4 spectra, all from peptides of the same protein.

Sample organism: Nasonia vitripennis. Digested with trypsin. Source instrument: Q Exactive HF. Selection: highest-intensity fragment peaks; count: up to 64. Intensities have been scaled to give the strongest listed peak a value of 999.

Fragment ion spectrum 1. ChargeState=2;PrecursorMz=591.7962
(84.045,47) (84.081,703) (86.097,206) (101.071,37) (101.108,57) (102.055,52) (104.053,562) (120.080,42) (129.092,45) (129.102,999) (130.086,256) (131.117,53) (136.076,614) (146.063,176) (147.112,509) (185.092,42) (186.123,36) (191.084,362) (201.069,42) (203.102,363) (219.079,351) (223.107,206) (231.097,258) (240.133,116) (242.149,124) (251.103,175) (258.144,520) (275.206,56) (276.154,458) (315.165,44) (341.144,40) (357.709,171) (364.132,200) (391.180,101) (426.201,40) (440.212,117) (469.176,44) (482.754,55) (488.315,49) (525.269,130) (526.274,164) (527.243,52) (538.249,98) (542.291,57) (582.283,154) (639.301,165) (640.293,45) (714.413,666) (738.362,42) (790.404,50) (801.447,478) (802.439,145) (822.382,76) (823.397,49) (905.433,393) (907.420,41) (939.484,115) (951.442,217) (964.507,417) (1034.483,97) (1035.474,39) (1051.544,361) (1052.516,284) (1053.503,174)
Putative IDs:
  MSYSPENVKK: very high
Peak annotations:
84.05: E-H2O immonium
84.08: K-NH3 immonium
101.11: K immonium
102.06: E immonium
104.05: M immonium
129.10: y1-H2O
130.09: y1-NH3
136.08: Y immonium
147.11: y1
185.09: int(SP)
191.08: a2
201.07: b2-H2O
219.08: b2
223.11: int(SY-CO)
251.10: int(SY)
275.21: y2
341.14: int(PEN)
357.71: y6^2+
364.13: b3-H2O
440.21: int(PENV)
469.18: b4
482.75: y8^2+
488.32: y4
526.27: y9^2+
714.41: y6
801.45: y7
964.51: y8
1051.54: y9

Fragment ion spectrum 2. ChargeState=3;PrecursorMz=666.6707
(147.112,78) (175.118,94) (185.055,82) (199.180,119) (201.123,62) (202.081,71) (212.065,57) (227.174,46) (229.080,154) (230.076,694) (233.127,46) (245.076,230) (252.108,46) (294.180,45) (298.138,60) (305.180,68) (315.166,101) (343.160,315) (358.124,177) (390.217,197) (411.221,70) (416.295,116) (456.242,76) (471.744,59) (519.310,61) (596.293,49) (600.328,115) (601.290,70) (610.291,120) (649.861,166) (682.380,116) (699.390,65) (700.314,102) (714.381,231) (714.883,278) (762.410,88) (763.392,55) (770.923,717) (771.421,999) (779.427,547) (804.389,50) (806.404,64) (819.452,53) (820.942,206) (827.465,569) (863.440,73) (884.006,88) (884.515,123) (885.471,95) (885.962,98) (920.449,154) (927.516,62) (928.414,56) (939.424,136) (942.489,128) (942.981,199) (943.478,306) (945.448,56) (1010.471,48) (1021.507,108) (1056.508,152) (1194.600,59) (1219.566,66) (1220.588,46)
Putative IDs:
  [Acetyl]-ADEVSRPMKYPYTLSAK: very high
Peak annotations:
147.11: y1
201.12: y2-NH3
229.08: b2
305.18: y3
358.12: b3
390.22: y7^2+
471.74: y8^2+
519.31: y5
601.29: b10-H2O^2+
610.29: b10^2+
682.38: y6
700.31: b6
762.41: y7-NH3
779.43: y7
820.94: y14^2+
885.47: y15^2+
928.41: b8
942.49: y8
942.98: y16^2+
943.48: y16^2+ M+1
1056.51: b9
1219.57: b10
Probably co-isolated: DNIILESQRPEGLDKIR, charge 3, m/z 666.03; its peaks: y1 175.12, b2 230.08, b3 343.16, y3 416.30, b4 456.24, y8 927.52

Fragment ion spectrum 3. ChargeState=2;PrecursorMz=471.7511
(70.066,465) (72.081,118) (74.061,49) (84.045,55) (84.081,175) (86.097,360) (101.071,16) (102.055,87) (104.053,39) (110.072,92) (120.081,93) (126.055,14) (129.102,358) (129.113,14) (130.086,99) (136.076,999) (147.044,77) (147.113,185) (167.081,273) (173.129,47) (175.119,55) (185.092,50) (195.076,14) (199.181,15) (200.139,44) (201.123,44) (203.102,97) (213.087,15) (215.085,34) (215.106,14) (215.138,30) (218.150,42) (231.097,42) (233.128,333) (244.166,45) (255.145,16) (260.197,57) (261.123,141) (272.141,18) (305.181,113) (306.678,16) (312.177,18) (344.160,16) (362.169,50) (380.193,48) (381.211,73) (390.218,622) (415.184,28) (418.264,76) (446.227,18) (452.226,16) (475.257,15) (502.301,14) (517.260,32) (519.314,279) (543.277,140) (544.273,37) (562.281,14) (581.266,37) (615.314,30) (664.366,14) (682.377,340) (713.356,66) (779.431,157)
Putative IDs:
  YPYTLSAK: very high
Peak annotations:
70.07: P immonium
74.06: T immonium
84.08: K-NH3 immonium
86.10: L/I immonium
129.10: y1-H2O
130.09: y1-NH3
136.08: Y immonium
147.11: y1
200.14: y2-H2O
201.12: y2-NH3
215.14: int(TL)
218.15: y2
233.13: a2
261.12: b2
305.18: y3
344.16: int(PYT-H2O)
362.17: int(PYT)
381.21: y7-H2O^2+
390.22: y7^2+
418.26: y4
475.26: int(PYTL)
519.31: y5
664.37: y6-H2O
682.38: y6
779.43: y7

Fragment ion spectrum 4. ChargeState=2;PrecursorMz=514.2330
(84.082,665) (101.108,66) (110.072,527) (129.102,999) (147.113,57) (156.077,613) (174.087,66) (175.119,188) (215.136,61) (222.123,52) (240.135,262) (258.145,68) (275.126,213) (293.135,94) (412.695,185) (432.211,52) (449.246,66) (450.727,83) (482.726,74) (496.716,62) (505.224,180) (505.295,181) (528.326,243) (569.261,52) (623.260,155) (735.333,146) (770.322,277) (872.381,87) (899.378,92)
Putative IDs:
  KEFSGADHH: very high
Peak annotations:
84.08: K-NH3 immonium
101.11: a1
110.07: H immonium
156.08: y1
240.14: b2-H2O
258.15: b2
275.13: y2-H2O
293.14: y2
505.22: precursor-H2O^2+
623.26: y6
735.33: b7
770.32: y7
872.38: b8
899.38: y8

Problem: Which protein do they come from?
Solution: Uncharacterized protein (100118244, A0A7M7R0S9).

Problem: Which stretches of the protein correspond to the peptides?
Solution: ADEVSRPMKYPYTLSAK (2-18), YPYTLSAK (11-18), MSYSPENVKK (54-63), KEFSGADHH (70-78).

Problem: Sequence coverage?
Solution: Residue count: 36 covered of 78 total (46%).